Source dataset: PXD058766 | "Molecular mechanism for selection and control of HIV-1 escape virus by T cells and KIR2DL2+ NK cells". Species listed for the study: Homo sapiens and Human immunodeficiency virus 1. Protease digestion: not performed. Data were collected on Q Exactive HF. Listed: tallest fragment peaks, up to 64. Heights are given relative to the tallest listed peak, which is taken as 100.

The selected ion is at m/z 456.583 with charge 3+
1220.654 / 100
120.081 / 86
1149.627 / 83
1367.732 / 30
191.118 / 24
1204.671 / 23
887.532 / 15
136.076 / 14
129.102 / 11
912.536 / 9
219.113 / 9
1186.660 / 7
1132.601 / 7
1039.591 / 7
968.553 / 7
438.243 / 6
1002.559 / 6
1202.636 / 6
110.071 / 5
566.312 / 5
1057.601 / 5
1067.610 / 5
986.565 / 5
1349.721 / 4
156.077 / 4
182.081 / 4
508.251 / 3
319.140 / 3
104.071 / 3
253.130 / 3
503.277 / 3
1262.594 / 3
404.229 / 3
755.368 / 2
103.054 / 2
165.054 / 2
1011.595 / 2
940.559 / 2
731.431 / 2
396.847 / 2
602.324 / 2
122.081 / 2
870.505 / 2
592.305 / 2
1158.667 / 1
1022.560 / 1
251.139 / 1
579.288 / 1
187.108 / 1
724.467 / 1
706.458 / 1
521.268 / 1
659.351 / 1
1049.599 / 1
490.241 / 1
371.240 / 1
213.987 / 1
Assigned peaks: 182.08 -> y1 +Y, 319.14 -> y2 +H, 731.43 -> y5 +KKR, 887.53 -> y6 +R, 1002.56 -> y7 +D, 1149.63 -> y8 +F, 1220.65 -> y9 +A, 219.11 -> b2 +FA, 1049.60 -> b8, 1186.66 -> b9 +H, 870.51 -> y6-NH3, 1132.60 -> y8-NH3, 566.31 -> y8-H2O²⁺, 602.32 -> y9-NH3²⁺, 438.24 -> b7-H2O²⁺, 191.12 -> a2, 1158.67 -> a9, 1367.73 -> p, 490.24 -> int. AFDR, 110.07 -> imm. H, 120.08 -> imm. F, 136.08 -> imm. Y
Best candidate: FAFDRKKRHY
Match confidence: near certain
Mods: none
Molecular formula: C64H94N20O14
Calculated monoisotopic mass: 1366.7258 Da
Taxon: Homo sapiens
Measured neutral mass: 1366.727 Da
Order taken from the database: K6-R8
Likely also present: FGKAPGTPH, charge 2, m/z 456.24; its peaks: 156.08 -> y1, 253.13 -> y2, 404.23 -> b4, 508.25 -> y5, 579.29 -> y6, 659.35 -> b7